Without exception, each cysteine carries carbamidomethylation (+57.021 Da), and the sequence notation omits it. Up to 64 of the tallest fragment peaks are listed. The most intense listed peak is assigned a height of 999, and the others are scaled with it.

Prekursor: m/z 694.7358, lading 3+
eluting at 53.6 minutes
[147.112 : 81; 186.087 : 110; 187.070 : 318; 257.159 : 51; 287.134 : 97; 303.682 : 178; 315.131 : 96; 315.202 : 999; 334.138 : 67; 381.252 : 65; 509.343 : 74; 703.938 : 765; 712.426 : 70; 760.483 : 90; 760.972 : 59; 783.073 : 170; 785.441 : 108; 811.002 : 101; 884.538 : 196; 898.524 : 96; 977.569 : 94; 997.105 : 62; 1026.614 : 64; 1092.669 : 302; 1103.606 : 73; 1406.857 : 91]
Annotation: 147.112 is y1; 186.087 is b3; 187.070 is int. GE; 287.134 is a4; 315.131 is b4; 315.202 is y3; 334.138 is int. GEF; 509.343 is int. PGLLK; 703.938 is y14^2; 760.483 is y15^2; 785.441 is y8; 811.002 is y16^2; 884.538 is y17^2; 898.524 is y9; 977.569 is y19^2; 1026.614 is y10; 1406.857 is y14
Candidate: GAGEFTLPGLLKITAQAVPAK (99%)
PTMs: none
Chemical formula: C96H160N24O27
Monoisotopic mass: 2081.1885 Da
Bonds covered: 11 of 20
Neutral mass: 2081.186 Da
Order taken from the database: G1-A2, P8-L11, T14-V18, P19-A20

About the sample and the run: This one is from Burkholderia sp. H5.7(2011). The sample: strain: SRS-46; genome: SAMN08567954; material: cells; treatment: uranyl nitrate; dose: 1000 µM uranium; time: 1 day; medium: 4 M medium with 0.04% yeast extract. The proteins had been digested by trypsin. The peptides were measured on Q Exactive.